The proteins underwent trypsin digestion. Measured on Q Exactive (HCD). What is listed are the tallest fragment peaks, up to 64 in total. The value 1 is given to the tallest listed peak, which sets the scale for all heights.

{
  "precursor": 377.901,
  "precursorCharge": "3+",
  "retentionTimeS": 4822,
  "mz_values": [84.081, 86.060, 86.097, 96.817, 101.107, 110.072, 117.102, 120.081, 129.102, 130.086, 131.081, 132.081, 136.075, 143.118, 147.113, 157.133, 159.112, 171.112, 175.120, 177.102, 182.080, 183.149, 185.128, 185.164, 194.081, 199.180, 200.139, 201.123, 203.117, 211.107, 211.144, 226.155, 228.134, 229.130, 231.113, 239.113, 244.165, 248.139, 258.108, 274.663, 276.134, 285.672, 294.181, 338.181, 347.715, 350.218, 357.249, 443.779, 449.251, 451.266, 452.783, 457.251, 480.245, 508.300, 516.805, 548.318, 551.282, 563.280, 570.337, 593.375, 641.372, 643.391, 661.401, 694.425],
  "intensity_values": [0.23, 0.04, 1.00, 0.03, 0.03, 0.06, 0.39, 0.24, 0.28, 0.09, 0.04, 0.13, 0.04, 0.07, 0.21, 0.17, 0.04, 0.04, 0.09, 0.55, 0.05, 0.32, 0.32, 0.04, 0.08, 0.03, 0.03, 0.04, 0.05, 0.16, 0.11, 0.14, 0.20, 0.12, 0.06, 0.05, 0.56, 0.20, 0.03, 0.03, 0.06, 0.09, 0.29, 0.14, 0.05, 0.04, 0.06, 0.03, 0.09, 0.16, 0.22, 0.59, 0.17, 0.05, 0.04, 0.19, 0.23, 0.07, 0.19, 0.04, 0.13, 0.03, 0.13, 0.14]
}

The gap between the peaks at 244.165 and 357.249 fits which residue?
The gap comes to 113.084. The residue that fits is leucine or isoleucine (L/I), residue mass 113.084.

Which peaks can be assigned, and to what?
y1 +K at 147.11 | y2 +P at 244.17 | y3 +I at 357.25 | y5 +HV at 593.38 | y6 +T at 694.43 | y6++ at 347.72 | y8++ +PI at 452.78 | b2 +VQ at 228.13 | y1-H2O at 129.10 | y1-NH3 at 130.09 | y2-H2O at 226.16 | y8-H2O++ at 443.78 | y9-NH3++ at 508.30 | b2-NH3 at 211.11 | a2 at 200.14 | int(THV) at 338.18 | int(HVI) at 350.22 | int(PITH) at 449.25 | int(ITHV) at 451.27 | int(PITHV) at 548.32 | int(PITHVI) at 661.40 | imm. K-NH3 at 84.08 | imm. L/I at 86.10 | imm. K at 101.11 | imm. H at 110.07

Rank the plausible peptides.
#1 VQPITHVIPK, 99%

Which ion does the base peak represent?
m/z 86.097: imm. L/I, the immonium ion of leucine or isoleucine.

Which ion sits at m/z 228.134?
That's b2 at m/z 228.134, in other words the first 2 residues (VQ), charge 1+.

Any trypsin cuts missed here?
Zero missed sites.

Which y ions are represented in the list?
y1, y2, y3, y5, y6 and y8.